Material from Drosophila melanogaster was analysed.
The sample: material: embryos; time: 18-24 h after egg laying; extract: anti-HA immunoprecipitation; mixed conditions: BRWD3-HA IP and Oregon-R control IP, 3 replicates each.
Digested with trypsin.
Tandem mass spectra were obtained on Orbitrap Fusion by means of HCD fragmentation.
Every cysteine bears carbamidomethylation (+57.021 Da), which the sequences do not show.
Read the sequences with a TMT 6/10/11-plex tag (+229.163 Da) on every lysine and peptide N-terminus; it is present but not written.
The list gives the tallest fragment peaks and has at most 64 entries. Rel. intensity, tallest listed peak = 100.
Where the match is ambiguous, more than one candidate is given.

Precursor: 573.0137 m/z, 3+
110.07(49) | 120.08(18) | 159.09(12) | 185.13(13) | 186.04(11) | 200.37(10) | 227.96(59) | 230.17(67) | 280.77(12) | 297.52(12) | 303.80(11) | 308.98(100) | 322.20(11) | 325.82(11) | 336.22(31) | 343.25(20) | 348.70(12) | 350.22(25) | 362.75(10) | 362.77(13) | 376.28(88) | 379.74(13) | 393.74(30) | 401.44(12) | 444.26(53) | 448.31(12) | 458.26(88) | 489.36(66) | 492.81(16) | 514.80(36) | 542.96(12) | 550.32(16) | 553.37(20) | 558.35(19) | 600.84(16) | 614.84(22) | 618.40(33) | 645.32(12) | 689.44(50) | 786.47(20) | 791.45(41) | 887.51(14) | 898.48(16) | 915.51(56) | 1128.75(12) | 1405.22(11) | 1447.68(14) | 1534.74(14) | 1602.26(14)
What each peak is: y1 at 376.28, b6²⁺ at 458.26, cleaved tag at 230.17, y2 at 489.36, b6 at 915.51, y4 at 689.44, b7²⁺ at 514.80, y3 at 618.40, b5²⁺ at 393.74, b4²⁺ at 350.22, b9²⁺ at 614.84, b3-NH3 at 553.37, b5 at 786.47, b8²⁺ at 550.32, b6-NH3 at 898.48, a6 at 887.51, int(AL) at 185.13
Candidate: RALESQ[Deamidated]LAELK
ID confidence: very high, 99%
Modified residues: deamidation on Q6 | Formula: C70[13C]8H135N17[15N]2O23 | Calculated monoisotopic mass: 1716.0187 Da | Precursor mass error: +0.3 ppm | Explained intensity: 50% | From protein: Myosin heavy chain, non-muscle (zip, Q99323) | Protein's organism: Drosophila melanogaster | Measured neutral mass: 1716.019 Da | Residues the ladder does not order: R1-E4